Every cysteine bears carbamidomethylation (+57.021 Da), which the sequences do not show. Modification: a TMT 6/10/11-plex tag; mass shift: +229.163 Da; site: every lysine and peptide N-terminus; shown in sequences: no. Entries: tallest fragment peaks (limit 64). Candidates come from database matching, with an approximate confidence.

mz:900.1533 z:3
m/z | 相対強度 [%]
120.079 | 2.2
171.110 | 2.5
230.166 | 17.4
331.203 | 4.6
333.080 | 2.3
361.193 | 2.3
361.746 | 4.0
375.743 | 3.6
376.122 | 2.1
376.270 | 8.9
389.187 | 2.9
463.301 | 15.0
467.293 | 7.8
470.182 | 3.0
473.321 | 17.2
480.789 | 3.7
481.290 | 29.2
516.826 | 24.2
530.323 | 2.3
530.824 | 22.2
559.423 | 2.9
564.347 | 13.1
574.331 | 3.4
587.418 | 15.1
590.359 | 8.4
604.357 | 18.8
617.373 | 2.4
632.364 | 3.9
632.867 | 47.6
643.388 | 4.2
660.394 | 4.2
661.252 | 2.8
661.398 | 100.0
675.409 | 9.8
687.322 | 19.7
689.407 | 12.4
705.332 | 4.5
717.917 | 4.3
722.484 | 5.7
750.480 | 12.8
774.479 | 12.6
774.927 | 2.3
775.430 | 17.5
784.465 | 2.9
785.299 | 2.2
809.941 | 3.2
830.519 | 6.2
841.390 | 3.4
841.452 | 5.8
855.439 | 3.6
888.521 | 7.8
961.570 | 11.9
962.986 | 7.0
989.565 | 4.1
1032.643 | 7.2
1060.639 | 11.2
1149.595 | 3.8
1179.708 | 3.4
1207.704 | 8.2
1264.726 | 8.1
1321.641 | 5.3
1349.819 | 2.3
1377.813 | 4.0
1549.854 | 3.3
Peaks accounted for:
immonium F: 120.08
internal GI: 171.11
intact tag: 230.17
y4++: 331.20
internal GDC: 333.08
b2++: 375.74
internal CTN: 376.12
y1: 376.27
y2: 463.30
b4++: 481.29
b5++: 530.82
a1: 559.42
y3: 564.35
b1: 587.42
b6++: 604.36
b7++: 632.87
y4-H2O: 643.39
y4: 661.40
b8++: 689.41
b9++: 717.92
a2: 722.48
b2: 750.48
y5: 774.48
b10++: 775.43
b11++: 855.44
y6: 888.52
b4: 961.57
b13++: 962.99
y7: 989.57
a5: 1032.64
b5: 1060.64
y8: 1149.60
a6: 1179.71
b6: 1207.70
b7: 1264.73
y10: 1321.64
a8: 1349.82
b8: 1377.81
b10: 1549.85
Best candidate: KYPNVFGIGDCTNLPTSK (almost certain)
Theoretical neutral mass: 2697.4769 Da | Explained intensity: 75% | Bonds covered: 16 of 17 | Organism: Mus musculus | Order not fixed by the main ion series: P3-N4

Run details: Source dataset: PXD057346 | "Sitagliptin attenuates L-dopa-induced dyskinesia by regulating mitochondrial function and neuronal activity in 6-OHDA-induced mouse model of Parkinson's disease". The sample material stems from Mus musculus. Experimental condition: run type: fraction series; material: striatum; mixed conditions: vehicle + L-dopa and sitagliptin + L-dopa; fraction: fraction 01. The proteins were cleaved with trypsin. The mass spectrometer used was Orbitrap Exploris 240, with HCD as the fragmentation method.